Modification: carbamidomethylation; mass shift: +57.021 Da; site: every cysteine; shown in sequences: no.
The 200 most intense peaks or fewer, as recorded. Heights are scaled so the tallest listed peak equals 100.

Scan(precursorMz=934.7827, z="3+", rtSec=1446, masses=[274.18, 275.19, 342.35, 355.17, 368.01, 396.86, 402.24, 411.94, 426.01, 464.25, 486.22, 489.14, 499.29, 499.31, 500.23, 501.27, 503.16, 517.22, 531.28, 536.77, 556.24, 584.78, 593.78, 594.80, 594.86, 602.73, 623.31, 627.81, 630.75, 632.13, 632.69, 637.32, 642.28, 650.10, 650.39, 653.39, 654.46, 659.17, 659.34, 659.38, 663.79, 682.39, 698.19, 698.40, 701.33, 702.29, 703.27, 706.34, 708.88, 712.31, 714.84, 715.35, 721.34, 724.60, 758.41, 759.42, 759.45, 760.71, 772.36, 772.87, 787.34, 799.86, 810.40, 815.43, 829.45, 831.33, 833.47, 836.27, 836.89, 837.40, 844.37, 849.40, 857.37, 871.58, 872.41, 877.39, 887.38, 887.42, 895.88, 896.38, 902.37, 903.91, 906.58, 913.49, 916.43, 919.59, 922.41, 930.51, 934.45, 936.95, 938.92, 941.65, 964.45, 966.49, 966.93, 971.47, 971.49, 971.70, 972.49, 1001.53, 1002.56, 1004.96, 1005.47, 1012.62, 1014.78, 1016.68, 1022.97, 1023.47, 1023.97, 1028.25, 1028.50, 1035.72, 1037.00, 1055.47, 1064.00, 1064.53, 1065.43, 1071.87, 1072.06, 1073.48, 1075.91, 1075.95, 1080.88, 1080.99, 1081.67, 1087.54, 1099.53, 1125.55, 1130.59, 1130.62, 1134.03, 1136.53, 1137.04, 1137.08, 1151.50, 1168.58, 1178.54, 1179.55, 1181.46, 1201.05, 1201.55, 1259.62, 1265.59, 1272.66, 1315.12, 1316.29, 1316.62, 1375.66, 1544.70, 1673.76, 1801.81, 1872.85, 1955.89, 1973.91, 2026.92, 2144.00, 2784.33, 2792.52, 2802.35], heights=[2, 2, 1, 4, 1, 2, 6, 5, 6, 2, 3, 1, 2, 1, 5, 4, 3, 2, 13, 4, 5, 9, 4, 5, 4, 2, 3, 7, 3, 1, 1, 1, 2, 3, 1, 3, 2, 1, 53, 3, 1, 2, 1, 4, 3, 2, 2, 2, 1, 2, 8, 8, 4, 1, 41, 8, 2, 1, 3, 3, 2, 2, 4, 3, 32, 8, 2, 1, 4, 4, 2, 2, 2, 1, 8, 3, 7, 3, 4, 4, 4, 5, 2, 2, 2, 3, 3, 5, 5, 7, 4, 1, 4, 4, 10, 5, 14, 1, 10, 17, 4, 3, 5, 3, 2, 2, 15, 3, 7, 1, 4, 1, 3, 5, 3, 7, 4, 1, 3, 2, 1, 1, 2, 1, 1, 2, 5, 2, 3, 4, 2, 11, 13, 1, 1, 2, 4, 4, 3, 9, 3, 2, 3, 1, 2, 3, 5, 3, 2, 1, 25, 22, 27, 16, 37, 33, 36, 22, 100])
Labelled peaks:
274.18 y2
402.24 y3
499.29 b5
501.27 y9²⁺
503.16 internal EDEE
531.28 y4
584.78 b12-H2O²⁺
593.78 b12²⁺
659.34 y5
706.34 b14-NH3²⁺
714.84 b14²⁺
715.35 b14²⁺+i
758.41 y6
759.42 y6+i
772.36 b15²⁺
772.87 b15²⁺+i
829.45 y7
836.89 b16²⁺
837.40 b16²⁺+i
872.41 b8
913.49 y8-NH3
916.43 y17²⁺
930.51 y8
971.49 b9
972.49 b9+i
1001.53 y9
1022.97 b20²⁺
1023.47 b20²⁺+i
1023.97 b20²⁺+2i
1028.50 b10
1064.00 b21-NH3²⁺
1099.53 b11
1130.59 y10
1136.53 b22²⁺
1137.04 b22²⁺+i
1201.05 b23²⁺
1201.55 b23²⁺+i
1259.62 y11
1801.81 b17
1872.85 b18
1955.89 b19-H2O
1973.91 b19
2026.92 b20-H2O
2144.00 b21
Shortlist:
1) IASAREEDVGASLEDEEATAVQEQVR: 0.99
Mods: none
Elemental formula: C114H188N34O48
Intensity explained: 52%
Backbone bonds with an ion: 17 of 25
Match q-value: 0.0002
Neutral mass: 2801.326 Da

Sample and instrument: organism=Nicotiana benthamiana. The sample: material: leaf; treatment: TurboID-EYFP-p14 (bait); extract: streptavidin enrichment of biotinylated proteins; dose: 200 µM biotin; time: 40 h post-infiltration plus 6 h biotin; method: timsTOF Pro 2, DDA. Cleaved with trypsin.